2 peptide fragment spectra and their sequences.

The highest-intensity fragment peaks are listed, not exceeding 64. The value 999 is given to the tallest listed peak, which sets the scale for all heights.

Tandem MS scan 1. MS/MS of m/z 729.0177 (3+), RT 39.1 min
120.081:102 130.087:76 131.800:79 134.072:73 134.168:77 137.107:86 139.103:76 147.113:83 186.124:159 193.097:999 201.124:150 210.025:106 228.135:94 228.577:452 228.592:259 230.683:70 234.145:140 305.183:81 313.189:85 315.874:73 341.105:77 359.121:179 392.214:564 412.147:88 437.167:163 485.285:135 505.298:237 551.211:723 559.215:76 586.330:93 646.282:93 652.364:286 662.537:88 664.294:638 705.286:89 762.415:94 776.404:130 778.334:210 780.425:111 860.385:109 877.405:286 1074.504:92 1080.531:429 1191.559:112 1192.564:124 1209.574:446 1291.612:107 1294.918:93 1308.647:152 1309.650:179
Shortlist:
- LGEDNINVVEGNEQFISASK with a sodium ion in place of a proton (+21.982 Da) (unlocalised) | very likely, 90%
What each peak is:
120.081 → immonium F
130.087 → y1-NH3
147.113 → y1
201.124 → int(IS)
228.135 → int(NI)
234.145 → y2
305.183 → y3
313.189 → int(NVV)
392.214 → y4
437.167 → b4
505.298 → y5
551.211 → b5
646.282 → b6-H2O
652.364 → y6
664.294 → b6
762.415 → y7-H2O
778.334 → b7
780.425 → y7
860.385 → b8-NH3
877.405 → b8
1080.531 → y10
1191.559 → y11-H2O
1192.564 → y11-NH3
1209.574 → y11
1291.612 → y12-NH3
1308.647 → y12
1309.650 → y12 iso1

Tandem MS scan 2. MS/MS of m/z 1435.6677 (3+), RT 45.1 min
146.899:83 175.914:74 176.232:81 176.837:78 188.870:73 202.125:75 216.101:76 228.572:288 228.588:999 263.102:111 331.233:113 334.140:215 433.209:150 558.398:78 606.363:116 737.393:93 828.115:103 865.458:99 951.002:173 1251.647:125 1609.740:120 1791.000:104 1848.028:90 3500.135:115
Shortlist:
- DFAVYGLENEYQEEGQLLGQFTYDQDGESLQMFQALK with an M+1 precursor | very likely, 85%
Modifications: none; Share of listed intensity explained: 31%; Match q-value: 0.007
What each peak is:
263.102 → b2
331.233 → y3
334.140 → b3
433.209 → b4
606.363 → y5
737.393 → y6
865.458 → y7
1251.647 → y11
1609.740 → y14

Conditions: Sample source (organism): Homo sapiens. The study characterises the protein content of stress granules in a neural human cell model carrying wild-type FUS or the ALS-linked FUS P525L mutant. Stress granules induced by arsenite were immunoprecipitated through GFP-tagged G3BP1, with beads-only controls, in triplicate. Sample conditions: material: stress granule immunoprecipitate; treatment: beads only control; stress: sodium arsenite 0.5 mM. Protease used: trypsin. MS/MS on Orbitrap Exploris 480, fragmentation by HCD.